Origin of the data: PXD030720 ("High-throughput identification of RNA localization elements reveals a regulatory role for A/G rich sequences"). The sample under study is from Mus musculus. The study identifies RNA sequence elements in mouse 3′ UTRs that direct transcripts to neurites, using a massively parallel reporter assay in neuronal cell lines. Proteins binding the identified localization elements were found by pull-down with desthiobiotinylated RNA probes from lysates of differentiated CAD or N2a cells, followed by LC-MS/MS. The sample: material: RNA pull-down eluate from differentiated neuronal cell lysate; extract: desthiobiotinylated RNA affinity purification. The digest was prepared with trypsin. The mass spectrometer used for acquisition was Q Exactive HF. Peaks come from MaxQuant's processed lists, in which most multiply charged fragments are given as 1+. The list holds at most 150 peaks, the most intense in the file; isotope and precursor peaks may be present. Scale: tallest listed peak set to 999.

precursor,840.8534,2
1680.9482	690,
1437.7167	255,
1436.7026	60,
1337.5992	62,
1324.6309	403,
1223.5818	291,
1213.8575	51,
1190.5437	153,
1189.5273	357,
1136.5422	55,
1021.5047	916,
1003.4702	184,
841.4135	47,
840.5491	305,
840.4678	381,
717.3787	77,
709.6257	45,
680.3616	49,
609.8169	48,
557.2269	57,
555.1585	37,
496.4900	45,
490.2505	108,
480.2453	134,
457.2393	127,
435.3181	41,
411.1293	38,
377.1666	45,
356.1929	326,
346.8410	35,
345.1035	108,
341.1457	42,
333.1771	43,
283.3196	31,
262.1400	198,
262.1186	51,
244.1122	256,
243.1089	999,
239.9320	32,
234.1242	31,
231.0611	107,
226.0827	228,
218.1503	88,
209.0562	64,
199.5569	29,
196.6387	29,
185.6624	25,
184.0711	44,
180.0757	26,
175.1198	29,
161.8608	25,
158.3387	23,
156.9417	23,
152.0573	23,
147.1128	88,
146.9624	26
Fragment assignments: y12 = 1189.5273 | y2 = 262.1400 | y10 = 1003.4702 | b3 = 345.1035 | y4 = 490.2505 | b2 = 231.0611 | y1 = 147.1128 | y7 = 717.3787 | y3 = 377.1666
Top candidate: DDNFGEGNDGGILDDK (very strong, 99%)
Modified residues: none; Molecular formula: C68H101N19O31; Theoretical neutral mass: 1679.6911 Da; Mass error: +0.7 ppm; Intensity explained: 16%; Backbone bonds with an ion: 9 of 15; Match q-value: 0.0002; Neutral mass: 1679.692 Da; Residues the ladder does not order: G5-E6, G7-D9, G10-I12